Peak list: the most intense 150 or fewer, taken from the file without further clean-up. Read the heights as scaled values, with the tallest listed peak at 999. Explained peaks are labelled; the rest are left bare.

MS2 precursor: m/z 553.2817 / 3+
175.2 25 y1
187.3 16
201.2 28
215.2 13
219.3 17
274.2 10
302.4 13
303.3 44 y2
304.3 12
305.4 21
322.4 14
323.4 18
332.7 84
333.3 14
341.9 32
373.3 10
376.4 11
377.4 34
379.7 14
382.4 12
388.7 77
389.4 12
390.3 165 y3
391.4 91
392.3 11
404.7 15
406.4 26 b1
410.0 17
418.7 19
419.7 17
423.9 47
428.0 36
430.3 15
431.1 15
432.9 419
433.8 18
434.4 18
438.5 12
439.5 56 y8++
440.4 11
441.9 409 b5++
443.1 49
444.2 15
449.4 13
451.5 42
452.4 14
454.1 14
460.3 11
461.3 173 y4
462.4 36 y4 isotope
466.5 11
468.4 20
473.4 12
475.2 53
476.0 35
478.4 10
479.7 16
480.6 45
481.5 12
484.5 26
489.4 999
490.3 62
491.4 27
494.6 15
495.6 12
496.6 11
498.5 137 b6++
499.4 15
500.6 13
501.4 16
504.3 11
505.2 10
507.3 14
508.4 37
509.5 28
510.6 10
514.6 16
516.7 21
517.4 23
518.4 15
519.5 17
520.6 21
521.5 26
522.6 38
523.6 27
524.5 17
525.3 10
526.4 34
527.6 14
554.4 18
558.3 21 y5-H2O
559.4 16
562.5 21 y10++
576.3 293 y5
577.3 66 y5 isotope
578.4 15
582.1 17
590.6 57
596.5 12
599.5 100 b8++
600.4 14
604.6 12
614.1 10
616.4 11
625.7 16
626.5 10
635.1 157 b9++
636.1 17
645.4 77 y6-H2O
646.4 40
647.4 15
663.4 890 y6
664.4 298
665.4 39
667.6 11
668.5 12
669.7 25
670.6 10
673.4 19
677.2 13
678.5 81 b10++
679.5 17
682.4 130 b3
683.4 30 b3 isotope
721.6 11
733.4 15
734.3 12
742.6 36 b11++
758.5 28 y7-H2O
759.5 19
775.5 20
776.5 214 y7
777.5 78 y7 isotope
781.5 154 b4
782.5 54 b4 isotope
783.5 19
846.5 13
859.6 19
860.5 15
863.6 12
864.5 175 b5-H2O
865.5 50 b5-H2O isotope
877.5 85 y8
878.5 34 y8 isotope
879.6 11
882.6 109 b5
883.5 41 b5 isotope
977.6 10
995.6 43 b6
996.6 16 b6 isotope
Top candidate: [iTRAQ8plex]-TEM[Oxidation]VTISDASQR 99%
Modified residues: an iTRAQ 8-plex tag on the N-terminus and oxidation on M3
Calculated mass: 1656.8296 Da
Precursor error: -3.8 ppm
Explained intensity: 50%
Protein: Erythrocyte membrane protein band 4.1-like 2 (Epb41l2, A0A0G2K162)
Order taken from the database: none

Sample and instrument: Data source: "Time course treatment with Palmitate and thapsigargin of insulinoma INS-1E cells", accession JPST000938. organism=Rattus rattus. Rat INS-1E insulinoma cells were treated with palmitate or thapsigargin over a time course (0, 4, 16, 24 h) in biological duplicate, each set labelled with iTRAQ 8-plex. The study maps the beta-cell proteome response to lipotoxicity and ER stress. Sample conditions: material: INS-1E insulinoma cells; strain: INS-1E. The sample was digested using trypsin. Fragmentation by CID; spectra measured on LTQ Orbitrap Velos. Fragment tolerance: 0.5 m/z.